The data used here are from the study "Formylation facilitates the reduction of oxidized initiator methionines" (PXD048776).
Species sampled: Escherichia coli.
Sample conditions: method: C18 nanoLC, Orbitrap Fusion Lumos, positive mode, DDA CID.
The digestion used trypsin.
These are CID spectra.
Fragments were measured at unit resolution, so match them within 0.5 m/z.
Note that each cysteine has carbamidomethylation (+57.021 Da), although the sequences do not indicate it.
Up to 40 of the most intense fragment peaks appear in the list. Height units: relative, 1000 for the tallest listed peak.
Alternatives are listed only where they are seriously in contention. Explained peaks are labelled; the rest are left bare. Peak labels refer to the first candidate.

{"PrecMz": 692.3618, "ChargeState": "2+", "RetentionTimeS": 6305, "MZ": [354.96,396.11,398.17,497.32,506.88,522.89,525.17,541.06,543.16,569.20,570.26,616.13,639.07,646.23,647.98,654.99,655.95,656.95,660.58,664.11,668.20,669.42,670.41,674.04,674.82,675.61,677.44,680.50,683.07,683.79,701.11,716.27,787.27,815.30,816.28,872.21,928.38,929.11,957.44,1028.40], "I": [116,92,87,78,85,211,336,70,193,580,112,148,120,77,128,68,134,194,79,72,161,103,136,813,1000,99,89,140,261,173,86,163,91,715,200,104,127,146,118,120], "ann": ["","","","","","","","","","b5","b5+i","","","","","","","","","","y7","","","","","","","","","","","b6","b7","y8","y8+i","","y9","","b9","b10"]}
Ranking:
* VDQLIFAGLASSY	99%
Modified residues: none; Monoisotopic mass: 1382.7082 Da; Matched intensity: 30%; Backbone bonds with an ion: 6 of 12; From protein: Cell division protein FtsA (ftsA, P0ABH2); Position in protein: 182-194; Observed mass: 1382.709 Da